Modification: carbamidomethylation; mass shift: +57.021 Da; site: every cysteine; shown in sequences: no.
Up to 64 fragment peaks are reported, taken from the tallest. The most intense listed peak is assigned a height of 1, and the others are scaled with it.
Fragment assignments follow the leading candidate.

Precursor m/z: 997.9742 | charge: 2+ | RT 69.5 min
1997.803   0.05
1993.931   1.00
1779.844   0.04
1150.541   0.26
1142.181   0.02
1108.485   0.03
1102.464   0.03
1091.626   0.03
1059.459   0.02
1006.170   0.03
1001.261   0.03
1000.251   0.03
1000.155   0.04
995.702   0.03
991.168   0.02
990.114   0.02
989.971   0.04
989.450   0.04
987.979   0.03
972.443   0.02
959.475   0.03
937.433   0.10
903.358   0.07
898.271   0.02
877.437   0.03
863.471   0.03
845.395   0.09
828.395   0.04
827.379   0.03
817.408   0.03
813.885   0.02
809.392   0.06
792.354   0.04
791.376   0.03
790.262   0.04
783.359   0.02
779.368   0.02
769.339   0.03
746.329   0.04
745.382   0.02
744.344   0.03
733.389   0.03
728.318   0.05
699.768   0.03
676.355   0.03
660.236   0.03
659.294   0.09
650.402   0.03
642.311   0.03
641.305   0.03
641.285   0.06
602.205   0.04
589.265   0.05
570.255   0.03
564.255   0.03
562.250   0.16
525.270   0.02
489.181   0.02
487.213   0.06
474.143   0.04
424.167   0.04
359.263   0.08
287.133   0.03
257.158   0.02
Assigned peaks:
487.213 → b6
562.250 → y5
641.285 → b8-H2O
659.294 → b8
728.318 → b9-H2O
746.329 → b9
827.379 → b10-H2O
845.395 → b10
937.433 → y8
989.450 → p-NH3^2
1150.541 → y11
1779.844 → y18
Peptide call: GTGGVDTASVGGVFDISNADR (high)
Mods: none
Error: -0.1 ppm
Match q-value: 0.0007
Precursor neutral mass: 1993.934 Da
Order taken from the database: G1-G3, G4-D6, T7-A8, G11-V13, F14-I16, S17-R21

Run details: Digest: trypsin. The instrument in this experiment was timsTOF Pro.